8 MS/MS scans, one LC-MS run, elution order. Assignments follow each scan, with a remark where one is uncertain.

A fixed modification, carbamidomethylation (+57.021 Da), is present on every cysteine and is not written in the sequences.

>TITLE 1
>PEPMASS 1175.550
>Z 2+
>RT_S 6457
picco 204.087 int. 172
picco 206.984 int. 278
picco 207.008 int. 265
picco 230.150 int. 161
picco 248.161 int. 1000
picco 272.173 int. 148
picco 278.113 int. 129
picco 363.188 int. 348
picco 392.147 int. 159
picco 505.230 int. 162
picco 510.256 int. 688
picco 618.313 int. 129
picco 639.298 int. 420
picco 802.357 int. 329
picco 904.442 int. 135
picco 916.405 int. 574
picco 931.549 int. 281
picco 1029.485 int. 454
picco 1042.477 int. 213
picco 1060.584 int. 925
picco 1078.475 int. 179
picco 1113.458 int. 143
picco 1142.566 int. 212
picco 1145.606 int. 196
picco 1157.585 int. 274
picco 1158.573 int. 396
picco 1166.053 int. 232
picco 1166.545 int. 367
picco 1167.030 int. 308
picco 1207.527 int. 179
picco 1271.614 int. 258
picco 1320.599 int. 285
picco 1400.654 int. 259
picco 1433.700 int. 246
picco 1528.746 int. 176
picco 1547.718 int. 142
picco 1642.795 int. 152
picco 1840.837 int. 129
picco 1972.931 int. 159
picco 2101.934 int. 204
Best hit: FTQGSGENKEEIINYEFDTK with an M+1 precursor
Estimated confidence: 0.90
Not ruled out: n/a
What each peak is:
| m/z | ion |
|---|---|
| 230.15 | y2-H2O |
| 248.16 | y2 |
| 278.11 | NY internal |
| 363.19 | y3 |
| 392.15 | EFD internal |
| 510.26 | y4 |
| 639.30 | y5 |
| 802.36 | y6 |
| 916.41 | y7 |
| 1029.49 | y8 |
| 1042.48 | b18-H2O^2+ |
| 1078.48 | b10 |
| 1142.57 | y9 |
| 1166.05 | precursor-H2O^2+ |
| 1166.55 | precursor-NH3^2+ |
| 1207.53 | b11 |
| 1271.61 | y10 |
| 1320.60 | b12 |
| 1400.65 | y11 |
| 1433.70 | b13 |
| 1528.75 | y12 |
| 1547.72 | b14 |
| 1642.80 | y13 |
| 1972.93 | y17 |
| 2101.93 | b18 |

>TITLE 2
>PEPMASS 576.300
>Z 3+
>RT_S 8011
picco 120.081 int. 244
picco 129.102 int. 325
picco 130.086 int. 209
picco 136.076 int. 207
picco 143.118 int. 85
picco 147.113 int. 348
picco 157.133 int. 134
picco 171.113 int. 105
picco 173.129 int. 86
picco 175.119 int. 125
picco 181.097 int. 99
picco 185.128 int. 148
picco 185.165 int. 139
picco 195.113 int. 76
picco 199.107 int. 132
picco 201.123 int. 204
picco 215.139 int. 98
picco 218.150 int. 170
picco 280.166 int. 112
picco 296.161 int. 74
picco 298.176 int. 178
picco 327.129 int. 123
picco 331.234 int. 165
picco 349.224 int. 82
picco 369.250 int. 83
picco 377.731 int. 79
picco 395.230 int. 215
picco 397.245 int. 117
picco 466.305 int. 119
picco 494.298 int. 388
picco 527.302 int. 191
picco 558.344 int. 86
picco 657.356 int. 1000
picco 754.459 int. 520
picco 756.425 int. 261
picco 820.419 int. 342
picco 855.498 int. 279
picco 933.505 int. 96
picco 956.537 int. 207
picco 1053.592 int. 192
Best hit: GIN[Deamidated]YQPPTVVPGGDLAK
Estimated confidence: 0.45
Not ruled out: GINYQ[Deamidated]PPTVVPGGDLAK [0.30]; GINYQPPTVVPGGDLAK with an M+1 precursor [0.15]
What each peak is under the best match:
| m/z | ion |
|---|---|
| 129.10 | y1-H2O |
| 130.09 | y1-NH3 |
| 136.08 | immonium Y |
| 143.12 | a2 |
| 147.11 | y1 |
| 157.13 | LA-CO internal |
| 171.11 | b2 |
| 181.10 | PT-H2O internal |
| 185.13 | LA internal |
| 195.11 | PP internal |
| 199.11 | PT internal |
| 201.12 | y2-NH3 |
| 218.15 | y2 |
| 280.17 | PTV-H2O internal |
| 296.16 | PPT internal |
| 298.18 | PTV internal |
| 327.13 | PGGD internal |
| 331.23 | y3 |
| 395.23 | PPTV internal |
| 397.25 | PTVV internal |
| 494.30 | PPTVV internal |
| 527.30 | y11^2+ |
| 657.36 | y7 |
| 756.43 | y8 |
| 855.50 | y9 |
| 956.54 | y10 |
| 1053.59 | y11 |

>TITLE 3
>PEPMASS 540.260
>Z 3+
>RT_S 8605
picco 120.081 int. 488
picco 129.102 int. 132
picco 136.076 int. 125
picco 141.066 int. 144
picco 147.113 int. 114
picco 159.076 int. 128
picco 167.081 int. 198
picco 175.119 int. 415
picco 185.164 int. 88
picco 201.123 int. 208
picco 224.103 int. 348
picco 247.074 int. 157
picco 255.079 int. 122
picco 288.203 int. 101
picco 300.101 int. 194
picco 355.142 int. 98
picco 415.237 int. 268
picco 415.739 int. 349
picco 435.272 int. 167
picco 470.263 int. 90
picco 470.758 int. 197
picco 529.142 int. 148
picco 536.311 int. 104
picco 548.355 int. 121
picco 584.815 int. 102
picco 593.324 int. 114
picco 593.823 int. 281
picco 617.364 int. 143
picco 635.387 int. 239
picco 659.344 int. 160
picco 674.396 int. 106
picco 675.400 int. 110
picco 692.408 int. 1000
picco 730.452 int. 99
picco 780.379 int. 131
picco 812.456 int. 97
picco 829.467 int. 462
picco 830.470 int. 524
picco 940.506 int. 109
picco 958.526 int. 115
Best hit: [Acetyl]-EMMDLQHGSLFLR
Estimated confidence: 0.99
Not ruled out: n/a
What each peak is:
| m/z | ion |
|---|---|
| 120.08 | immonium F |
| 175.12 | y1 |
| 201.12 | SL internal |
| 247.07 | MD internal |
| 288.20 | y2 |
| 415.24 | y7^2+ |
| 435.27 | y3 |
| 470.26 | y8-H2O^2+ |
| 470.76 | y8-NH3^2+ |
| 548.36 | y4 |
| 593.32 | y10^2+ |
| 635.39 | y5 |
| 674.40 | y6-H2O |
| 692.41 | y6 |
| 829.47 | y7 |
| 940.51 | y8-NH3 |

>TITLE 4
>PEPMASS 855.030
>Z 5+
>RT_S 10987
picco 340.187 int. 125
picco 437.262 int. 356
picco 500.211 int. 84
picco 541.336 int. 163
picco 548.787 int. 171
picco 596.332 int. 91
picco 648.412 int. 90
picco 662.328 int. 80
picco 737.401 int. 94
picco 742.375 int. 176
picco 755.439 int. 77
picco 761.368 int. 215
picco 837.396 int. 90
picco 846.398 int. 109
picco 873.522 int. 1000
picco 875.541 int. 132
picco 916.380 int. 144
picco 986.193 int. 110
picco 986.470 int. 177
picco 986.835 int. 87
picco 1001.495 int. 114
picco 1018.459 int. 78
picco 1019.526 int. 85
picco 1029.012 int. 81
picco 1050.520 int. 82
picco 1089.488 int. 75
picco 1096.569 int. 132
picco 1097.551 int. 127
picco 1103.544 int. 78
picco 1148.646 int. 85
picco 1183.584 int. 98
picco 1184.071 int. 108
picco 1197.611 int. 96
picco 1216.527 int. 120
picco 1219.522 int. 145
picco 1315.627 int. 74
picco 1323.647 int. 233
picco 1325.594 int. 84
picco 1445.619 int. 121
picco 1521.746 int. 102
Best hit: DPPMEAAGFTAQVIILNHPGQISAGYAPVLDCHTAHIACK
Estimated confidence: 0.60
Not ruled out: other [0.40]
What each peak is:
| m/z | ion |
|---|---|
| 761.37 | y13^2+ |
| 916.38 | b9 |
| 1097.55 | y20-H2O^2+ |
| 1183.58 | y22^2+ |
| 1216.53 | b12 |
| 1325.59 | y11 |
| 1521.75 | y13 |

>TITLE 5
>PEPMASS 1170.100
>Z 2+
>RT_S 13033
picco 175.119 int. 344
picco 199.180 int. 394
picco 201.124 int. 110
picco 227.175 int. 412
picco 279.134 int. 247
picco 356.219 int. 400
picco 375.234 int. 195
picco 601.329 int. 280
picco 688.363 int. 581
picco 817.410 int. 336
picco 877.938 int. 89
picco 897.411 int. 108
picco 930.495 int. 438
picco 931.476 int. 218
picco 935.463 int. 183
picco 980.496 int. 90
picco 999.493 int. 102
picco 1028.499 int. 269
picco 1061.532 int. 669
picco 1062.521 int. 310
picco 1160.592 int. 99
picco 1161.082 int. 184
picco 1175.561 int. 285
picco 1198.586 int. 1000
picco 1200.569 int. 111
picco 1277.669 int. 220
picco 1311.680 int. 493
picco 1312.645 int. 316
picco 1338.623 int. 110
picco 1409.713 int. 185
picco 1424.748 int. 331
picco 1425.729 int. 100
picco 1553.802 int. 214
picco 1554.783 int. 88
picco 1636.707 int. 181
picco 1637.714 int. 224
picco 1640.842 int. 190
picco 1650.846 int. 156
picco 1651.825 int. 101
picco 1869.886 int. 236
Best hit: LLEIDNSELLHMLESPESLR with an M+1 precursor
Estimated confidence: 0.90
Not ruled out: n/a
What each peak is:
| m/z | ion |
|---|---|
| 175.12 | y1 |
| 199.18 | a2 |
| 201.12 | SL internal |
| 227.18 | b2 |
| 356.22 | b3 |
| 375.23 | y3 |
| 601.33 | y5 |
| 688.36 | y6 |
| 817.41 | y7 |
| 877.94 | y15^2+ |
| 897.41 | b8-NH3 |
| 930.50 | y8 |
| 935.46 | y16^2+ |
| 1061.53 | y9 |
| 1160.59 | precursor-H2O^2+ |
| 1161.08 | precursor-NH3^2+ |
| 1198.59 | y10 |
| 1277.67 | b11 |
| 1311.68 | y11 |
| 1424.75 | y12 |
| 1553.80 | y13 |
| 1640.84 | y14 |
| 1650.85 | b14 |
| 1869.89 | y16 |

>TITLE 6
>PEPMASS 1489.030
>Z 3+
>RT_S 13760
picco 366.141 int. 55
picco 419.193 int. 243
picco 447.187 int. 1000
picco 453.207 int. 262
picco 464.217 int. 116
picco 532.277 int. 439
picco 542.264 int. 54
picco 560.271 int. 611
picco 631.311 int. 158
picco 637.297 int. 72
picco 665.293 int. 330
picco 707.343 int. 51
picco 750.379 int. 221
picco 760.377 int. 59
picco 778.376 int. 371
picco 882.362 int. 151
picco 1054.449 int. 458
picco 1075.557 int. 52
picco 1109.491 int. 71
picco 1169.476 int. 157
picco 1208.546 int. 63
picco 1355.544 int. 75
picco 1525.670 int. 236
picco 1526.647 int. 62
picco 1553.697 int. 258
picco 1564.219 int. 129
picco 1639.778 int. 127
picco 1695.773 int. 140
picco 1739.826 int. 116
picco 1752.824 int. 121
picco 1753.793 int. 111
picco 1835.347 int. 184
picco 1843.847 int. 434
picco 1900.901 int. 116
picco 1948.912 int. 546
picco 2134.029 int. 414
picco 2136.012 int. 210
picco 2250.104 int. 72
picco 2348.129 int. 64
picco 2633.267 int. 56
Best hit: AFPGEYIPTVFDNYSANVMVDGKPVNLGLWDTAGQEDYDR with an M+1 precursor
Estimated confidence: 0.45
Not ruled out: AFPGEYIPTVFDNYSAN[Deamidated]VMVDGKPVNLGLWDTAGQEDYDR [0.20]; AFPGEYIPTVFDN[Deamidated]YSANVMVDGKPVNLGLWDTAGQEDYDR [0.20]
What each peak is under the best match:
| m/z | ion |
|---|---|
| 447.19 | PGEY internal |
| 453.21 | y3 |
| 560.27 | PGEYI internal |
| 637.30 | a6 |
| 665.29 | b6 |
| 760.38 | b7-H2O |
| 778.38 | b7 |
| 882.36 | y7 |
| 1054.45 | y9 |
| 1075.56 | b10 |
| 1169.48 | y10 |
| 1355.54 | y11 |
| 1525.67 | y13 |
| 1564.22 | y28^2+ |
| 1639.78 | b30-NH3^2+ |
| 1835.35 | y33-NH3^2+ |
| 1843.85 | y33^2+ |
| 1948.91 | y17 |
| 2134.03 | y19 |
| 2348.13 | y21 |

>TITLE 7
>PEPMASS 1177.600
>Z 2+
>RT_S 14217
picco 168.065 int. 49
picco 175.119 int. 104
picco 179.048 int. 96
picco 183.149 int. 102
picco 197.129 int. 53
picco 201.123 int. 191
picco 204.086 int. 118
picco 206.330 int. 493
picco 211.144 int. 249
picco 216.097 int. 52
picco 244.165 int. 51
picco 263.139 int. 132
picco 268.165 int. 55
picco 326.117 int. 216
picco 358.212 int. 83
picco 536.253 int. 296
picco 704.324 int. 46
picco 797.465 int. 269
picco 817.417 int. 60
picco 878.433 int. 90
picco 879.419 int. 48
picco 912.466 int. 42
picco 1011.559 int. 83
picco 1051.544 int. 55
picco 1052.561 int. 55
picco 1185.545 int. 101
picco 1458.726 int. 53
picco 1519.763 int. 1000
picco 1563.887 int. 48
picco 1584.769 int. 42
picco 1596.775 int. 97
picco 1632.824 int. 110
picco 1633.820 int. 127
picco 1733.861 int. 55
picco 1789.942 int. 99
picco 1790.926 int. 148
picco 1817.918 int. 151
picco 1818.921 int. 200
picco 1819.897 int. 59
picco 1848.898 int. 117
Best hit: AFSSLN[Deamidated]TLPEELRPYVPLFC
Estimated confidence: 0.70
Not ruled out: AFSSLNTLPEELRPYVPLFC with an M+1 precursor [0.20]
Deamidation and a 13C precursor both add about 1 Da.
What each peak is under the best match:
| m/z | ion |
|---|---|
| 179.05 | y1 |
| 183.15 | LP-CO internal |
| 197.13 | VP internal |
| 201.12 | SL internal |
| 211.14 | LP internal |
| 263.14 | YV internal |
| 326.12 | y2 |
| 358.21 | PLF internal |
| 536.25 | y4 |
| 704.32 | b7-H2O |
| 817.42 | b8-H2O |
| 1051.54 | y8 |
| 1519.76 | y12 |
| 1632.82 | y13 |
| 1633.82 | y13 13C |
| 1733.86 | y14 |
| 1790.93 | a16 |
| 1818.92 | b16 |
| 1848.90 | y15 |

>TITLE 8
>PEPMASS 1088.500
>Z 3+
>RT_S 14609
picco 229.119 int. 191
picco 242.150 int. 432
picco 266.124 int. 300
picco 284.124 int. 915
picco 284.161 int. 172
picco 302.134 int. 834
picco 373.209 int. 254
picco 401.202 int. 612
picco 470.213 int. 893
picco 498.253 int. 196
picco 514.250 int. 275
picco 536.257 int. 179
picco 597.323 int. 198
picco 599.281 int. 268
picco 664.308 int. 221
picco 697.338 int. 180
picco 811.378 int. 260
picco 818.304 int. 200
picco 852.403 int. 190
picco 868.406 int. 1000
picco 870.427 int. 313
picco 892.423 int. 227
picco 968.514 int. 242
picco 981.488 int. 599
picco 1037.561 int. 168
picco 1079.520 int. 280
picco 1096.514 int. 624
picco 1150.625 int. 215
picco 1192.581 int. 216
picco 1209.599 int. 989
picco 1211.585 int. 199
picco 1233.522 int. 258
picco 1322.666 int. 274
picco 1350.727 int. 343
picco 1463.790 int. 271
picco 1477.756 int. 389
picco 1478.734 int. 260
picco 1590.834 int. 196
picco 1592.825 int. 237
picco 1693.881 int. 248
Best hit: ATEVPVSWESFNN[Deamidated]GDCFILDLGNNIHQW
Estimated confidence: 0.50
Not ruled out: ATEVPVSWESFNNGDCFILDLGNNIHQW with an M+1 precursor [0.25]; ATEVPVSWESFN[Deamidated]NGDCFILDLGNNIHQW [0.10]
What each peak is under the best match:
| m/z | ion |
|---|---|
| 229.12 | EV internal |
| 266.12 | HQ internal |
| 284.12 | b3-H2O |
| 284.16 | PVS internal |
| 302.13 | b3 |
| 373.21 | a4 |
| 401.20 | b4 |
| 470.21 | y3 |
| 498.25 | b5 |
| 597.32 | b6 |
| 599.28 | PVSWE internal |
| 697.34 | y5 |
| 811.38 | y6 |
| 868.41 | y7 |
| 870.43 | b8 |
| 981.49 | y8 |
| 1096.51 | y9 |
| 1192.58 | y10-NH3 |
| 1209.60 | y10 |

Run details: Taxonomy: Homo sapiens. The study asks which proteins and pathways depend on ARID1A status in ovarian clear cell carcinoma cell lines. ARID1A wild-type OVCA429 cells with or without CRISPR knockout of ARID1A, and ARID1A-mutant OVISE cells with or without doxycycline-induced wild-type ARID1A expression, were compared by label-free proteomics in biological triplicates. Experimental condition: strain: OVISE; material: cultured cells; genotype: ARID1A mutant with tet-inducible wild-type ARID1A; treatment: doxycycline (ARID1A induction); dose: 1 µg/ml; time: 96 h; medium: RPMI 1640 with 10% fetal calf serum. Note that fragmentation was by HCD.